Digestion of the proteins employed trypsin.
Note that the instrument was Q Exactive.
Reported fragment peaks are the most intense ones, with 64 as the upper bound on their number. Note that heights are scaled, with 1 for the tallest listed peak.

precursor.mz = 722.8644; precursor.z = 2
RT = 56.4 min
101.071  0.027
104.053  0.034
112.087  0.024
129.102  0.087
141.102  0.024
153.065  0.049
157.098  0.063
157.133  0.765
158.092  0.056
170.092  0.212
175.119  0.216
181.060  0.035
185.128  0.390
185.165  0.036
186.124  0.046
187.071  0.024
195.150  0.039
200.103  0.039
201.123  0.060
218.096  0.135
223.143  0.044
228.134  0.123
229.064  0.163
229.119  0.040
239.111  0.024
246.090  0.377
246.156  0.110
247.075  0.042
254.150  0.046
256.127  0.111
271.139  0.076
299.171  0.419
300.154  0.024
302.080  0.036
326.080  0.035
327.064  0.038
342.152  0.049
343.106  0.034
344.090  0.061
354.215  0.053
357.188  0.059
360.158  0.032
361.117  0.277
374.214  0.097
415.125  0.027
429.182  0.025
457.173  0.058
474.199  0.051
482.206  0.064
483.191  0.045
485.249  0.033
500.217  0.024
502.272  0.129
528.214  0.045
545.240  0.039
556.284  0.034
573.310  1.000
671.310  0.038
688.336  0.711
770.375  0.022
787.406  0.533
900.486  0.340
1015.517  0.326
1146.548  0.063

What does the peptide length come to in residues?
It contains 13 residues.

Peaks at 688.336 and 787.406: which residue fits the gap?
Observed difference: 99.070. Matching residue: valine (V). Residue mass: 99.068.

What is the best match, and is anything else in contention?
AINMDLVDAQQAR
Estimated probability: 0.99
Alternatives: -

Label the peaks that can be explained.
| m/z | ion |
|---|---|
| 573.310 | y5 |
| 157.133 | a2 |
| 688.336 | y6 |
| 787.406 | y7 |
| 299.171 | b3 |
| 185.128 | b2 |
| 246.090 | int NM |
| 900.486 | y8 |
| 1015.517 | y9 |
| 361.117 | int NMD |
| 175.119 | y1 |
| 218.096 | int NM-CO |
| 502.272 | y4 |
| 228.134 | int IN |
| 246.156 | y2 |
| 374.214 | y3 |
| 1146.548 | y10 |
| 201.123 | int DL-CO |
| 357.188 | y3-NH3 |
| 158.092 | y1-NH3 |
| 474.199 | int INMD |
| 528.214 | b5-NH3 |
| 247.075 | int MD |
| 229.119 | int DL |
| 545.240 | b5 |
| 200.103 | int AQ |
| 671.310 | y6-NH3 |
| 104.053 | imm(M) |
| 556.284 | y5-NH3 |
| 485.249 | y4-NH3 |
| 360.158 | int MDL |
| 101.071 | imm(Q) |
| 187.071 | int DA |
| 112.087 | imm(R-NH3) |
| 770.375 | y7-NH3 |

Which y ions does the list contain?
y1, y2, y3, y4, y5, y6, y7, y8, y9 and y10.

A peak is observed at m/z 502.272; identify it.
m/z 502.272, ion y4, the last 4 residues (QQAR), charge 1+.

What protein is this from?
DNA topoisomerase 1 (topA, A0A0B6A6X2), residues 127 to 139.